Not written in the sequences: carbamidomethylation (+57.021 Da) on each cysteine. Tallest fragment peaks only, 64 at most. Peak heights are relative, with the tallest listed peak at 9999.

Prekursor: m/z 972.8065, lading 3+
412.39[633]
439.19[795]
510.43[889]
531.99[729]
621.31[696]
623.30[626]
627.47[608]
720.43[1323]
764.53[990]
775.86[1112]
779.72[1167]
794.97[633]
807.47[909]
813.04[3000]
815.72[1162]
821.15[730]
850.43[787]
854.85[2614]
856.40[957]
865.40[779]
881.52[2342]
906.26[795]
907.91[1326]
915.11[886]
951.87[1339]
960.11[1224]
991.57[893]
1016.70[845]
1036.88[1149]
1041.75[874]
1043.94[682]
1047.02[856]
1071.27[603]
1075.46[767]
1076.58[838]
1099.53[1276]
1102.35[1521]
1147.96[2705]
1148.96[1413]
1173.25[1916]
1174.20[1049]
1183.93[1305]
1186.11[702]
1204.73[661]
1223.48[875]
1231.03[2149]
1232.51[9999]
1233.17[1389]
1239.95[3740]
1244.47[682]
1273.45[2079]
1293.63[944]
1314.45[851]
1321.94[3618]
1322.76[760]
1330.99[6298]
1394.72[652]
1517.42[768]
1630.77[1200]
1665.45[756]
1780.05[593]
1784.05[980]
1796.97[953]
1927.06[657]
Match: NAAPVPAPGVLSAM(ox)PQLIATNS(ph)PLAS(ph)PR [65%] or NAAPVPAPGVLSAM(ox)PQLIAT(ph)NSPLAS(ph)PR [35%]
The peaks do not settle the modification site.
Measured neutral mass: 2915.398 Da
Ions assigned (best match): y23++ 1232.51 | y25++ 1330.99 | b25++ 1239.95 | y14++ 813.04 | b23++ 1147.96 | y10 1173.25 | y9 1102.35 | b19++ 907.91 | y6 720.43 | y22++ or y23-H3PO4++ 1183.93 | y21-H3PO4++ or b22++ 1099.53 | b17 1630.77 | b17++ 815.72 | y10 13C 1174.20 | b10-H2O 856.40 | b19-H2O 1796.97 | y23-H2O++ 1223.48 | y3 439.19 | y10-H3PO4 1075.46 | b7 621.31 | y4-H3PO4 412.39 | y5 623.30 | y19++ 1071.27

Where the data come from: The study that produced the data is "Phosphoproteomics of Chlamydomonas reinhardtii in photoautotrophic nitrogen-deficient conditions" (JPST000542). The enzyme used for digestion was trypsin. Instrument of acquisition: LTQ Orbitrap. The fragment scans are low resolution (about ±0.5 m/z).